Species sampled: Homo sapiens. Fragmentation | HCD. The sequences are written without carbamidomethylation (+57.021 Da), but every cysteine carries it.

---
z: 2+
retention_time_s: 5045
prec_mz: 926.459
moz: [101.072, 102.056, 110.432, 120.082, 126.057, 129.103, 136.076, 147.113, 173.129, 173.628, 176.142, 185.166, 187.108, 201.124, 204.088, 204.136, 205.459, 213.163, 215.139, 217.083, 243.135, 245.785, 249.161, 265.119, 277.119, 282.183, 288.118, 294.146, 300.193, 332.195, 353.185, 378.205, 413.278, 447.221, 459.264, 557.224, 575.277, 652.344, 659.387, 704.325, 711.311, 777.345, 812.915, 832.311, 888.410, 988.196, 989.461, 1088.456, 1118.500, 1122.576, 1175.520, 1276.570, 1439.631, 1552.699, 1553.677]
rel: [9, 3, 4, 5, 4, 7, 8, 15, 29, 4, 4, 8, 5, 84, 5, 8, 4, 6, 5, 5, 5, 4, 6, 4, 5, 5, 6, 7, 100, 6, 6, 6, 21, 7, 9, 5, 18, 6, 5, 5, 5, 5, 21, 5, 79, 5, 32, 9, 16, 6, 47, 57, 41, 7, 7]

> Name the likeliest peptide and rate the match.
  TVVLYTGETPSEQDQGK [firm]

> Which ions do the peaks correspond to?
* 300.193 = b3
* 201.124 = b2
* 888.410 = y8
* 1276.570 = y12
* 1175.520 = y11
* 1439.631 = y13
* 989.461 = y9
* 173.129 = a2
* 413.278 = b4
* 575.277 = y5
* 1118.500 = y10
* 147.113 = y1
* 101.072 = imm(Q)
* 204.136 = y2
* 185.166 = internal VL-28
* 136.076 = imm(Y)
* 129.103 = y1-18
* 447.221 = y4
* 288.118 = internal TGE
* 332.195 = y3
* 213.163 = internal VL
* 378.205 = internal LYT
* 704.325 = y6
* 217.083 = internal SE
* 557.224 = internal PSEQD
* 711.311 = y13-18^2
* 282.183 = b3-18
* 187.108 = y2-17
* 265.119 = internal YT
* 102.056 = imm(E)

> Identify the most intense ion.
m/z 300.193 = b3; the first 3 residues (TVV), charge 1+.

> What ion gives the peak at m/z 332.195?
The peak at m/z 332.195 is assigned to y3, which represents the last 3 residues (QGK), charge 1+.

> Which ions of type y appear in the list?
y1, y2, y3, y4, y5, y6, y8, y9, y10, y11, y12 and y13.

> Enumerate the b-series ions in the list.
b2, b3 and b4.